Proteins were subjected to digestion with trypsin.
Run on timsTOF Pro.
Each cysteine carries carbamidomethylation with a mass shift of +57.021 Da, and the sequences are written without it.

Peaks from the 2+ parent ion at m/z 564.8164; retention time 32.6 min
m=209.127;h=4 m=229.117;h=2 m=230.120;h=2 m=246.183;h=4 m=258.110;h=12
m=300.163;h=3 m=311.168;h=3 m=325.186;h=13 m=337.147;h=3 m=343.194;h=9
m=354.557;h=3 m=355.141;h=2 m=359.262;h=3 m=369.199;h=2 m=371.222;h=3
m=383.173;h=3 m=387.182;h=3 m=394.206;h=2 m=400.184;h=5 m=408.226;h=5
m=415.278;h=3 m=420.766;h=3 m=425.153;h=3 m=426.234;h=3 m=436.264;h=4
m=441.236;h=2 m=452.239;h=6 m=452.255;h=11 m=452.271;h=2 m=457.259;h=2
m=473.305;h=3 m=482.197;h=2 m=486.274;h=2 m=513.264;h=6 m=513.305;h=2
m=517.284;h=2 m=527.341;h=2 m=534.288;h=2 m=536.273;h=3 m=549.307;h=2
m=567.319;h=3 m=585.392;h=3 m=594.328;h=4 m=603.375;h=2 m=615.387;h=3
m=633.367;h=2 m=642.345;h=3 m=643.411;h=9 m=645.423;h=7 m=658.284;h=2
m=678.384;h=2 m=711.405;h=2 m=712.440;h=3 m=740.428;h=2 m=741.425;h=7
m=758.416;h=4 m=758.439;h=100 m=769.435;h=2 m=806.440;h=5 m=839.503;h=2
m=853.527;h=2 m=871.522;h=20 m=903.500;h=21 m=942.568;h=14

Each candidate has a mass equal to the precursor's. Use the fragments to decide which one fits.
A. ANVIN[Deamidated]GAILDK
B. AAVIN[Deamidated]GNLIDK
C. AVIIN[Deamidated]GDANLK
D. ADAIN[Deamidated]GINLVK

D.

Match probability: 0.99
Matched peaks:
m/z 229.117: int. IN[Deamidated]
m/z 246.183: y(2)
m/z 258.110: b(3)
m/z 359.262: y(3)
m/z 400.184: int. N[Deamidated]GIN
m/z 436.264: y(8)^2
m/z 473.305: y(4)
m/z 643.411: y(6)
m/z 741.425: y(7)-NH3
m/z 758.439: y(7)
m/z 871.522: y(8)
m/z 942.568: y(9)